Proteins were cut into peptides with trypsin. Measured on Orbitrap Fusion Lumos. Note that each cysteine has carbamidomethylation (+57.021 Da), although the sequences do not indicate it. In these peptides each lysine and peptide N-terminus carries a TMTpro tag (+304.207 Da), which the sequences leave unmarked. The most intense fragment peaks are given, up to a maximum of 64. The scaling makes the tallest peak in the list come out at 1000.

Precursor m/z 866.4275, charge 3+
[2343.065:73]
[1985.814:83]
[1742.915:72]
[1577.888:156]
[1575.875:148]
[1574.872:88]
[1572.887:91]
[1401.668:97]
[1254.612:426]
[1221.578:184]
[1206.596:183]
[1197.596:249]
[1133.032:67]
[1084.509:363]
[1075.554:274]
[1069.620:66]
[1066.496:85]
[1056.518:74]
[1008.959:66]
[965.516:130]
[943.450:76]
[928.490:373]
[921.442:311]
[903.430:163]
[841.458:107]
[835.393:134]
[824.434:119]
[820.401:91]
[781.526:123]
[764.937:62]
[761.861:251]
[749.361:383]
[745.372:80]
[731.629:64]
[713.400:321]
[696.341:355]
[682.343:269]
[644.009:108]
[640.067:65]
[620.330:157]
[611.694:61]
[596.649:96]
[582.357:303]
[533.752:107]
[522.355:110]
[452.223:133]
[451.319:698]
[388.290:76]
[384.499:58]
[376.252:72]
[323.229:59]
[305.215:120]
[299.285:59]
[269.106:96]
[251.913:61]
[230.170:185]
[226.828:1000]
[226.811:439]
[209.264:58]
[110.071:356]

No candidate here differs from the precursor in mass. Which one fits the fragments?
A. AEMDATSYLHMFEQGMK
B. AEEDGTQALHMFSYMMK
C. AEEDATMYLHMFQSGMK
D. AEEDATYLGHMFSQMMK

D, peptide AEEDATYLGHMFSQMMK.

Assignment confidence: high
Assignments:
110.07: imm H
269.11: int HM
305.22: tag ion
376.25: b1
451.32: y1
582.36: y2
696.34: b10^2+
713.40: y3
749.36: b4
761.86: b11^2+
820.40: b5
824.43: y4-NH3
835.39: b12^2+
841.46: y4
903.43: b6-H2O
921.44: b6
928.49: y5
1056.52: a7
1066.50: b7-H2O
1075.55: y6
1084.51: b7
1197.60: b8
1206.60: y7
1254.61: b9